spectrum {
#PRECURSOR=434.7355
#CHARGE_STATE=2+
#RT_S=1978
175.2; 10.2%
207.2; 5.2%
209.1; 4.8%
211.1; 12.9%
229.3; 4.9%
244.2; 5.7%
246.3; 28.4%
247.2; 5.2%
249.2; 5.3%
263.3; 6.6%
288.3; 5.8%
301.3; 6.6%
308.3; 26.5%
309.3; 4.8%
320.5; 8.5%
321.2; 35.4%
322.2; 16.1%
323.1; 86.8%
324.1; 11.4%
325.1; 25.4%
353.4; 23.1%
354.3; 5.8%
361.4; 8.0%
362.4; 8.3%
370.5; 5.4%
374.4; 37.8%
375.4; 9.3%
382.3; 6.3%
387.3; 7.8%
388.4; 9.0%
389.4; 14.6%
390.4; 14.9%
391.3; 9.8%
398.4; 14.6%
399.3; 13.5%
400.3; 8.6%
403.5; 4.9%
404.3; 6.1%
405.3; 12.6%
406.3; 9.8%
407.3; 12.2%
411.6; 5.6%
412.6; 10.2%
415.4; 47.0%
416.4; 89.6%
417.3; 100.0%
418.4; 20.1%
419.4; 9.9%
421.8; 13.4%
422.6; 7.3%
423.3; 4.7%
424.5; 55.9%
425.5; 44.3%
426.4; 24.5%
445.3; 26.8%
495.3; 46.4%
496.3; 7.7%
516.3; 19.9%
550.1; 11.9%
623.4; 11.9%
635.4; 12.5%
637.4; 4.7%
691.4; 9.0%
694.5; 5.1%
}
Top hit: EFFAKAR
Posterior probability: 60%
Next best: -
Peak annotations: 175.2 is y1 | 246.3 is y2 | 249.2 is a2 | 370.5 is y6²⁺ | 374.4 is y3 | 375.4 is y3 13C | 424.5 is b3 | 445.3 is y4 | 495.3 is b4 | 496.3 is b4 13C | 623.4 is b5 | 694.5 is b6

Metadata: Sample organism: Homo sapiens. Recorded for this sample: material: carotid atherosclerotic plaque tissue; clinical group: carotid atherosclerosis; method: SDS-PAGE in-gel tryptic digest, label-free LC-MS/MS; fraction: gel band 15. The enzyme used for digestion was trypsin. MS2 fragmentation method: CID. MS2 resolution: low (0.5 m/z tolerance).